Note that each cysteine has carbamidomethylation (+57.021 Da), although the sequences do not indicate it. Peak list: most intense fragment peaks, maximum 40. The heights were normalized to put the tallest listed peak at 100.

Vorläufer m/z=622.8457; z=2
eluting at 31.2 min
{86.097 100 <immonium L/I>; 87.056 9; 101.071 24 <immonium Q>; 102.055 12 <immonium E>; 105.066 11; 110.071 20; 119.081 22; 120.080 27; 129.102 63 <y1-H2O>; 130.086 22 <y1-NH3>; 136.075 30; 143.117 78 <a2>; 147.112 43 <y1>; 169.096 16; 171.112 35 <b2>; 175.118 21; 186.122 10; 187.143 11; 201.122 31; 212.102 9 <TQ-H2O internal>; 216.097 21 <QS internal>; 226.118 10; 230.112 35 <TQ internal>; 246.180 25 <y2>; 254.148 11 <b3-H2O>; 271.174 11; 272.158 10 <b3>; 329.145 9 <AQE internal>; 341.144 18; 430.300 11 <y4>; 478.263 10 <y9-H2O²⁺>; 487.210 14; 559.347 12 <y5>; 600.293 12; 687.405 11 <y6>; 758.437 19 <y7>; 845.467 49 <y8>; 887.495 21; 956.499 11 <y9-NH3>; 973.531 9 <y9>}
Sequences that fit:
* GLTQSAQEAIVK [99%]
Chemical formula: C53H93N15O19
Share of listed intensity explained: 68%
Cleavages seen: 9 of 11
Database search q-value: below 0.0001
Protein's organism: Phaeodactylum tricornutum

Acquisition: The sample was prepared from Phaeodactylum tricornutum. The sample: material: cells. The proteins were cleaved with trypsin. Mass spectrometer used: Q Exactive Plus.